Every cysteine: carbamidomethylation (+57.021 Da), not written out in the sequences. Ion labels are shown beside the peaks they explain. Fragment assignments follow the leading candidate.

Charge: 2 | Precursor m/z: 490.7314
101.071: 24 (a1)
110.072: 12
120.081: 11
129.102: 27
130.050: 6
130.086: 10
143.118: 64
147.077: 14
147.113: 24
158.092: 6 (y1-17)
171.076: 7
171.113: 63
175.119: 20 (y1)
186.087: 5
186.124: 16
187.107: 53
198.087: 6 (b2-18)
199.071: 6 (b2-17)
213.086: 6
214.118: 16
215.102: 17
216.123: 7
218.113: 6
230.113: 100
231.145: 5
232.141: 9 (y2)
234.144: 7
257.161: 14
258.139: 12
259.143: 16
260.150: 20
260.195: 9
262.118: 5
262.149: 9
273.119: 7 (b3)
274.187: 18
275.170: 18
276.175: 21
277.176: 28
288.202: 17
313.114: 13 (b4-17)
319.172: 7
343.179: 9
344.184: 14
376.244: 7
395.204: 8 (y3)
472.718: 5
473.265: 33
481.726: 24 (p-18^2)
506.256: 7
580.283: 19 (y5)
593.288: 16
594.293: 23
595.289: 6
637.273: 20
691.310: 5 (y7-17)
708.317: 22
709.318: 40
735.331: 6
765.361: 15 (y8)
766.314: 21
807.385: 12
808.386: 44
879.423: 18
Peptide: QSGGAGQYGR (0.90)
Chemical formula: C39H61N15O15; Monoisotopic mass: 979.4472 Da; Backbone bonds with an ion: 6 of 9; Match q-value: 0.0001; Observed mass: 979.448 Da

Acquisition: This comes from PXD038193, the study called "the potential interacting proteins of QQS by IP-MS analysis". Derived from Arabidopsis thaliana. Recorded for this sample: material: anthers; time: flower stage 12-15; genotype: QQS overexpression (35S:QQS-Flag); extract: anti-FLAG immunoprecipitation. Peptides were generated by digestion with trypsin. Spectra from LTQ, fragmentation method HCD.